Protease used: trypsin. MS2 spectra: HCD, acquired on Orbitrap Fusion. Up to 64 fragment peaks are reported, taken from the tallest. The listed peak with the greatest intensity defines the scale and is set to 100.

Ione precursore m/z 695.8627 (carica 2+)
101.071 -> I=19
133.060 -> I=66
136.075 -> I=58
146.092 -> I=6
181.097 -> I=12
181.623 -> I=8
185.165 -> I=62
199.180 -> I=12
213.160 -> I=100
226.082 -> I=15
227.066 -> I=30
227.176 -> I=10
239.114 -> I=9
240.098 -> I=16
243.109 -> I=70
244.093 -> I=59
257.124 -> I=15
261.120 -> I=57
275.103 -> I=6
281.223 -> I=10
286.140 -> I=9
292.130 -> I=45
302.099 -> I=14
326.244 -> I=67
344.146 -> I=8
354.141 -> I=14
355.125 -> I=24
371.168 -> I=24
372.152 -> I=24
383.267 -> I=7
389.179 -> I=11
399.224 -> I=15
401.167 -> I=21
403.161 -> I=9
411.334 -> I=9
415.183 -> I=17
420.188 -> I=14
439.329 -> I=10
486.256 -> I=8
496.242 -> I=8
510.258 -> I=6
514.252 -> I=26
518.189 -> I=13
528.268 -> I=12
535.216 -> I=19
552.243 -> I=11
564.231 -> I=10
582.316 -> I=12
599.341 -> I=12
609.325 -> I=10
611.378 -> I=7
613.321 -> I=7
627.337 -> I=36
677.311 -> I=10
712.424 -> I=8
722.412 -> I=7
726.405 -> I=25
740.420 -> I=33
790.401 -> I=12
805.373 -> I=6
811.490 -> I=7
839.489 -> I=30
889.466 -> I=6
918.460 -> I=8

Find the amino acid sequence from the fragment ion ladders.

Precursor (2+) at m/z 695.8627: neutral mass 1389.711 Da.

Reading the y ions from the C-terminus, with water plus a proton (19.018) as the start:
y1 133.060: +114.042 = N
y2 261.120: +128.060 = Q
y3 389.179: +128.059 = Q
y4 552.243: +163.064 = Y
End of the y ladder to MH+: 838.48 = a gap of unknown composition

Stepping through the b ions from the N-terminus, beginning from a proton (1.007):
b2 213.160: +212.153 = possibly L/I + V (order not shown)
b3 326.244: +113.084 = L/I
b4 439.329: +113.085 = L/I
b6 611.378: +172.049 = possibly D + G (order not shown)
b7 740.420: +129.042 = E
b8 839.489: +99.069 = V

What the steps support is <gap 212.153>LL<gap 172.049>EVYQQN; they leave the rest open. Mass does not tell L from I, so L stands for either.

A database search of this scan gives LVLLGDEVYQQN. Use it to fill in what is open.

212.153 = LV (calculated 212.152)
172.049 = GD (calculated 172.048)
Total: 1389.714 Da calculated, 1389.711 Da from the precursor.

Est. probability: 99%
Assignments: 213.16 = b(2), 243.11 = y(2)-H2O, 326.24 = b(3), 133.06 = y(1), 185.17 = a(2), 244.09 = y(2)-NH3, 136.08 = immonium Y, 261.12 = y(2), 292.13 = int YQ, 740.42 = b(7), 839.49 = b(8), 372.15 = y(3)-NH3, 371.17 = y(3)-H2O, 401.17 = int GDEV, 535.22 = y(4)-NH3, 101.07 = immonium Q, 415.18 = int LGDE, 257.12 = int QQ, 399.22 = int LLGD, 420.19 = int YQQ, 302.10 = int GDE, 199.18 = int LL-CO, 552.24 = y(4), 389.18 = y(3), 439.33 = b(4), 227.18 = int LL, 411.33 = a(4), 286.14 = int LGD, 712.42 = a(7), 344.15 = int DEV, 611.38 = b(6), 722.41 = b(7)-H2O, 383.27 = int VLLG, 811.49 = a(8)